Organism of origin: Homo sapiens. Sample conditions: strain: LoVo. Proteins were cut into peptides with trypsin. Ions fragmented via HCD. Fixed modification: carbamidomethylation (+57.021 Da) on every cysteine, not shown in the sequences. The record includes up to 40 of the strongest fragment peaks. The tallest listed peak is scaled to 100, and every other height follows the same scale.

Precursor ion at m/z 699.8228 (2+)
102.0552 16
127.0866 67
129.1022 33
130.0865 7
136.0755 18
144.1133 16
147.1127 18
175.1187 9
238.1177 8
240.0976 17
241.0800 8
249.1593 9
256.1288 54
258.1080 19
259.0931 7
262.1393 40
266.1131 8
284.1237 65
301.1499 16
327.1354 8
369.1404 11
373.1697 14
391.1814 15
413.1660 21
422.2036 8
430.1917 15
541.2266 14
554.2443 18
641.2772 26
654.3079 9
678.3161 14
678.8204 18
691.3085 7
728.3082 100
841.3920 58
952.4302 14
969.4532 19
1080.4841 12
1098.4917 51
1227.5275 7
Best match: (carb)-KEEQLSSYEDK
Match confidence: confident, 99%
PTMs: carbamylation on the N-terminus
Elemental formula: C58H91N15O25
Calculated mass: 1397.6311 Da
Error: -0.0 ppm
Protein match: DNA repair protein RAD50 (RAD50, Q92878)
Species: Homo sapiens
Interpreted peaks:
102.0552 → imm(E)
129.1022 → y1-H2O
130.0865 → y1-NH3
136.0755 → imm(Y)
144.1133 → a1
147.1127 → y1
240.0976 → int(EQ-H2O)
241.0800 → int(EE-H2O)
258.1080 → int(EQ)
259.0931 → int(EE)
262.1393 → y2
284.1237 → b2-NH3
301.1499 → b2
373.1697 → y3-H2O
391.1814 → y3
413.1660 → b3-NH3
430.1917 → b3
541.2266 → b4-NH3
554.2443 → y4
641.2772 → y5
654.3079 → b5-NH3
691.3085 → p-NH3^2
728.3082 → y6
841.3920 → y7
952.4302 → y8-NH3
969.4532 → y8
1080.4841 → y9-H2O
1098.4917 → y9
1227.5275 → y10